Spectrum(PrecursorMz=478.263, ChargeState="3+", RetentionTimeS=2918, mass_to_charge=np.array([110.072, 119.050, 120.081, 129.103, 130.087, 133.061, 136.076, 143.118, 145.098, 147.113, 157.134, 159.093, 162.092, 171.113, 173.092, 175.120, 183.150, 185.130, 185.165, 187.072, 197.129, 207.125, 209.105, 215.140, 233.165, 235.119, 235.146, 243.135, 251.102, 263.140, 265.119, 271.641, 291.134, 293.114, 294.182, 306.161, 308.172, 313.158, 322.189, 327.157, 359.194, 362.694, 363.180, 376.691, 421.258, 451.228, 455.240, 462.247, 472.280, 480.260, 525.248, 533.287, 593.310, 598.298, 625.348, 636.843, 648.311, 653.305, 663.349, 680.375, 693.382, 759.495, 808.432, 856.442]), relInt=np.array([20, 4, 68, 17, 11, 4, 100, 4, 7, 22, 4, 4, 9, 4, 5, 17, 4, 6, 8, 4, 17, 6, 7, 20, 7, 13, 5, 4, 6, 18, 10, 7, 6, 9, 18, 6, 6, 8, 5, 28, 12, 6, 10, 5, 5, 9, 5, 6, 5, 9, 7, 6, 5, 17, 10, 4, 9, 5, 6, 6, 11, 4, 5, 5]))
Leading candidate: VFAHVAPIFFER (90%)
Modifications: none | Formula: C71H101N17O15 | Intensity explained: 25% | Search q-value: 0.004 | Precursor neutral mass: 1431.767 Da | Order taken from the database: V1-H4, V5-A6, P7-I8, F10-E11
Fragment annotation: imm H at 110.07 | imm F at 120.08 | y1 at 175.12 | y4-NH3++ at 291.13 | int AHV at 308.17 | y3 at 451.23 | b4 at 455.24 | y4 at 598.30 | b6 at 625.35 | y5-H2O at 693.38 | y6 at 808.43

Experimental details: For digestion, trypsin was used. Fragmented by HCD.